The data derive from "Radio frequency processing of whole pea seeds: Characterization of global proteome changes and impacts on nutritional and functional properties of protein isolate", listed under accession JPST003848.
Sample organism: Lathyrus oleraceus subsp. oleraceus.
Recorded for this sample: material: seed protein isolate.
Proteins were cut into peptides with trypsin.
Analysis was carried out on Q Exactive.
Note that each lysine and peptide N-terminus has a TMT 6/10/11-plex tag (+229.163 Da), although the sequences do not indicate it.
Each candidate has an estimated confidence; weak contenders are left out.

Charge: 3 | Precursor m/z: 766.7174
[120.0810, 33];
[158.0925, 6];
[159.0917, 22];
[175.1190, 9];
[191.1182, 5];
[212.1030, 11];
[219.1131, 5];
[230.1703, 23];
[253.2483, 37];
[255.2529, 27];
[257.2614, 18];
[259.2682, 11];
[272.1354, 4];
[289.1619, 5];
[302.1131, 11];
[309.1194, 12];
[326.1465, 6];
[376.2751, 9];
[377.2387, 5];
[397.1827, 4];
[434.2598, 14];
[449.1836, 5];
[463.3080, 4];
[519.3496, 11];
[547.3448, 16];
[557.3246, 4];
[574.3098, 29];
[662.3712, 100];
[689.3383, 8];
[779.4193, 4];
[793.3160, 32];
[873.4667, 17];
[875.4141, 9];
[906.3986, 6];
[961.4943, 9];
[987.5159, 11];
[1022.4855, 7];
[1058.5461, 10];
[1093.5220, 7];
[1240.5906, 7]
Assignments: 175.1190: y1, 289.1619: y3, 574.3098: y5, 689.3383: y6, 875.4141: y7, 1022.4855: y8, 1093.5220: y9, 1240.5906: y10, 377.2387: b1, 434.2598: b2, 547.3448: b3, 662.3712: b4, 873.4667: b6, 987.5159: b7, 1058.5461: b8, 158.0925: y1-NH3, 272.1354: y3-NH3, 519.3496: a3, 191.1182: internal AF-CO, 212.1030: internal PN, 219.1131: internal AF, 302.1131: internal WD, 326.1465: internal PNN, 397.1827: internal PNNA, 449.1836: internal FWD, 120.0810: imm F, 159.0917: imm W, 230.1703: tag ion
Sequences that fit:
1) FGIDPNNAFAFWDWVGGR - 99%
Modifications: only the fixed ones; Elemental formula: C107[13C]4H149N26[15N]O27; Precursor error: +3.6 ppm; Matched intensity: 70%; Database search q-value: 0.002; Source protein: Glucose-6-phosphate isomerase (KIW84_011990, A0A9D5BGD5); Residues: 257-274; Measured neutral mass: 2297.130 Da; Order not fixed by the main ion series: P5-N6, W14-V15